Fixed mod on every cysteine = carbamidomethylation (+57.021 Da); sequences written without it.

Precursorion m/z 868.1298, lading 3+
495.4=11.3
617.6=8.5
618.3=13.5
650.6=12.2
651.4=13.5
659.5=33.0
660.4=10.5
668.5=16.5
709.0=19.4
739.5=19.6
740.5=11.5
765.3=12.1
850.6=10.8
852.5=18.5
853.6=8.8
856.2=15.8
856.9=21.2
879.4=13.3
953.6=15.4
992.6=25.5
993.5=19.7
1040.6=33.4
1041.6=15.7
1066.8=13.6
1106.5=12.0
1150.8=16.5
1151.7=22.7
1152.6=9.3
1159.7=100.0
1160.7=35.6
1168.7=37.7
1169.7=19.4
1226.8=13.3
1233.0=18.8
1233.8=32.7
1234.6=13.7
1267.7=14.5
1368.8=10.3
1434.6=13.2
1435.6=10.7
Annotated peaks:
- y4, 495.4
- b5, 618.3
- b11-H2O^2, 659.5
- b11^2, 668.5
- b12-H2O^2, 709.0
- y6, 739.5
- y6 M+1, 740.5
- b6, 765.3
- y7, 852.5
- y7 M+1, 853.6
- b7, 879.4
- y8, 953.6
- b8, 992.6
- b8 M+1, 993.5
- y9, 1040.6
- y9 M+1, 1041.6
- y18^2, 1066.8
- b9, 1106.5
- y20-H2O^2 or y10-H2O, 1150.8
- y10-NH3, 1151.7
- y10-NH3 M+1, 1152.6
- y20^2, 1159.7
- y10, 1168.7
- y10 M+1, 1169.7
- b21^2, 1226.8
- y11, 1267.7
- y12, 1368.8
- b12, 1434.6
- b12 M+1, 1435.6
ID: HFGEFFNLNQTVQSTIEDIK(+4.03)VK(+4.03) 0.99
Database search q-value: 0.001
Source protein: Interferon-induced GTP-binding protein Mx2 (MX2, P20592)
Protein positions: 538-559
Precursor neutral mass: 2601.368 Da

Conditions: Material from Homo sapiens was analysed. Sample conditions: strain: 293T; material: cell lysate; extract: streptavidin affinity purification. For digestion, trypsin was used. The peptides were measured on LTQ Orbitrap Velos. The fragment scans are low resolution (about ±0.5 m/z).